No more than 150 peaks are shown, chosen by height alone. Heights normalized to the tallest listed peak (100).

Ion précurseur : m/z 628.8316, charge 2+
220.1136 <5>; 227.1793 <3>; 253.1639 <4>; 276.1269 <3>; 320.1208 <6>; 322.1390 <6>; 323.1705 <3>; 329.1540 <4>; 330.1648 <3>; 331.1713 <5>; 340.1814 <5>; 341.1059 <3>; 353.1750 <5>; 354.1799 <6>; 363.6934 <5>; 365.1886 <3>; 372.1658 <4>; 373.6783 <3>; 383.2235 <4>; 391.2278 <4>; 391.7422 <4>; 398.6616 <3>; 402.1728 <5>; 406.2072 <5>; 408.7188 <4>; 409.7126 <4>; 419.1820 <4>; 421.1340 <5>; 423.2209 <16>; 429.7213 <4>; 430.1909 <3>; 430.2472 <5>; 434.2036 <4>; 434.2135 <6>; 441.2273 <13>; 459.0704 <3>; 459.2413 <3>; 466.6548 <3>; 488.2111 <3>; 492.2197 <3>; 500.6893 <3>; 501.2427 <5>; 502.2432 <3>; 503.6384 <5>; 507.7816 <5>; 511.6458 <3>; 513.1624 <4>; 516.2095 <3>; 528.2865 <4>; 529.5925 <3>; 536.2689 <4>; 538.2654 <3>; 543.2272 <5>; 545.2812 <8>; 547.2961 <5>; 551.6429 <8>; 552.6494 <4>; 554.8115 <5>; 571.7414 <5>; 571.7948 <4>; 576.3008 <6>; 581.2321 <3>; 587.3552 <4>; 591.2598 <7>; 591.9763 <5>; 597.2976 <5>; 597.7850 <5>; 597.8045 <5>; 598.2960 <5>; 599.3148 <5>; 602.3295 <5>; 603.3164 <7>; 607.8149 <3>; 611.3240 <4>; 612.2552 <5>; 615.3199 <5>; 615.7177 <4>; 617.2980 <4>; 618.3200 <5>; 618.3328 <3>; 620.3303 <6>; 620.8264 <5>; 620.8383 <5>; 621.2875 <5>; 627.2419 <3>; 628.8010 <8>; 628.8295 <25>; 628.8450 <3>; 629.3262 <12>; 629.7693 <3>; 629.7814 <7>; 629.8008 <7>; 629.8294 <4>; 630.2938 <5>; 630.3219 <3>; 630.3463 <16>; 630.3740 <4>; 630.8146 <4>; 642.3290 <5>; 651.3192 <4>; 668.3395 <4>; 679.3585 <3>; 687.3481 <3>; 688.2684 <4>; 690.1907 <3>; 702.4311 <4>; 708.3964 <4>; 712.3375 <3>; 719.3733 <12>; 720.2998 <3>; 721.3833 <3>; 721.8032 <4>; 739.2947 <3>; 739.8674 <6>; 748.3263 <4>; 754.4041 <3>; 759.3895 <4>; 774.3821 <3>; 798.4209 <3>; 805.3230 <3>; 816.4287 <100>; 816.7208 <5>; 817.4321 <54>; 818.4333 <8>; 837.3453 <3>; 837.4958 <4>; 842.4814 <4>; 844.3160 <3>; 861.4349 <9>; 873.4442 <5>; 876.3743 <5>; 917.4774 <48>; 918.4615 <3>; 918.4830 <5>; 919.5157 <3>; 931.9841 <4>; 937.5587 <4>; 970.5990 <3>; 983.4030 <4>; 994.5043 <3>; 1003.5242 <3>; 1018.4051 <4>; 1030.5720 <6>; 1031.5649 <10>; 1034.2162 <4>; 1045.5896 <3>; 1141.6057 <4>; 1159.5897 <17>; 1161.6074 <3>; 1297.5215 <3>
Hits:
1. PELTPTAIMAGR | 99%
Modifications: none | Chemical formula: C54H93N15O17S | Matched intensity: 38% | Precursor neutral mass: 1255.649 Da
What each peak is: b3+ (340.1814), PTAI internal (383.2235), y8++ (408.7188), b4-H2O+ (423.2209), y4+ (434.2135), b4+ (441.2273), y9++ (459.2413), y5+ (547.2961), y11-NH3++ (571.7948), y6+ (618.3328), precursor++ (628.8295), precursor++ isotope (629.3262), y7+ (719.3733), y8-H2O+ (798.4209), y8+ (816.4287), y8+ isotope (817.4321), y8+ 2nd isotope (818.4333), y9+ (917.4774), y9+ isotope (918.4830), y11+ (1159.5897)

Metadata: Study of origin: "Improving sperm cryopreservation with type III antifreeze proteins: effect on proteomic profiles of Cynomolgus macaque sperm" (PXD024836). Experimental condition: organism: Macaca fascicularis; material: sperm. Cleavage enzyme: trypsin. Measurements were performed with timsTOF Pro as the instrument.